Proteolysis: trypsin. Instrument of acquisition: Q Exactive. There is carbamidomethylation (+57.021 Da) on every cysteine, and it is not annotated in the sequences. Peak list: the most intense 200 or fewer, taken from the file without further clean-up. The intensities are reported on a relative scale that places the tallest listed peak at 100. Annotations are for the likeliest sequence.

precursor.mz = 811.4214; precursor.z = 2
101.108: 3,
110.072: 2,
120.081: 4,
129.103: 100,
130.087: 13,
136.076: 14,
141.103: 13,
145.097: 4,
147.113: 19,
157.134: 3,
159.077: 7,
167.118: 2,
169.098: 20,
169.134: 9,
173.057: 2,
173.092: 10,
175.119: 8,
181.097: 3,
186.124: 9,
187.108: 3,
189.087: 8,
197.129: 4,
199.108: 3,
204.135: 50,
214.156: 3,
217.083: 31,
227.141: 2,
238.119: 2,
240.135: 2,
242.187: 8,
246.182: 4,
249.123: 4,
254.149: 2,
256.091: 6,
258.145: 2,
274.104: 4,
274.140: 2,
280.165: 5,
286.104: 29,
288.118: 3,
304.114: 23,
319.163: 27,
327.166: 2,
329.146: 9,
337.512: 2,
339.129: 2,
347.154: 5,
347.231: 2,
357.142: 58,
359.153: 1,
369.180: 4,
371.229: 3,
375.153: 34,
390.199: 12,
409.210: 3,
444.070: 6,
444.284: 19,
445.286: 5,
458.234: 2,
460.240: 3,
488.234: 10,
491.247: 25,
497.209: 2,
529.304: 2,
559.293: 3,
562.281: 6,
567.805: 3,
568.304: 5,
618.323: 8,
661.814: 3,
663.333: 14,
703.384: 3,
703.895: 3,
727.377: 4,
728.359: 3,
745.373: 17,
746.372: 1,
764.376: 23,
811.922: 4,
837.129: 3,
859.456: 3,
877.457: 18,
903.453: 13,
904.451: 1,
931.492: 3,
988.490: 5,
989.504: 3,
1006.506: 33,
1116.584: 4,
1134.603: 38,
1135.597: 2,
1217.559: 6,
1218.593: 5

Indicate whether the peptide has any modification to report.
No modification to report.

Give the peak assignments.
y1-H2O+ (129.103) | b4-H2O+ (357.142) | y2+ (204.135) | y11+ (1134.603) | b4+ (375.153) | y10+ (1006.506) | b2+ (217.083) | b3-H2O+ (286.104) | y3+ (319.163) | y5+ (491.247) | b3+ (304.114) | y8+ (764.376) | y1+ (147.113) | y9+ (877.457) | b7+ (745.373) | y7+ (663.333) | y1-NH3+ (130.087) | y4+ (390.199) | int(TA) (173.092) | b5+ (488.234) | y2-H2O+ (186.124) | int(IK) (242.187) | a2+ (189.087) | int(SA) (159.077) | int(DSA-H2O) (256.091) | y6+ (562.281) | y10-H2O+ (988.490) | a4+ (347.154) | int(DSA) (274.104) | y11-H2O+ (1116.584) | int(TA-CO) (145.097) | imm. K (101.108) | a5+ (460.240) | y11++ (567.805) | int(IKE) (371.229) | y9-H2O+ (859.456) | int(TAD) (288.118) | y11-NH3++ (559.293) | y14++ (703.384) | y2-NH3+ (187.108) | int(KE-H2O) (240.135) | int(KE) (258.145) | int(TTA) (274.140) | int(DG) (173.057) | y11+ isotope (1135.597) | b7+ isotope (746.372)

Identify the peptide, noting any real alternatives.
1) TDSAIKELTTATADGK (near certain, 99%)

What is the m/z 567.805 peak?
The signal at m/z 567.805 is annotated y11++: the last 11 residues (KELTTATADGK), charge 2+.

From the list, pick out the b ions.
b2, b3, b4, b5 and b7.

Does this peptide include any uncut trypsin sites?
missed=1; after K6.

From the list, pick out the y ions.
y1, y2, y3, y4, y5, y6, y7, y8, y9, y10, y11 and y14.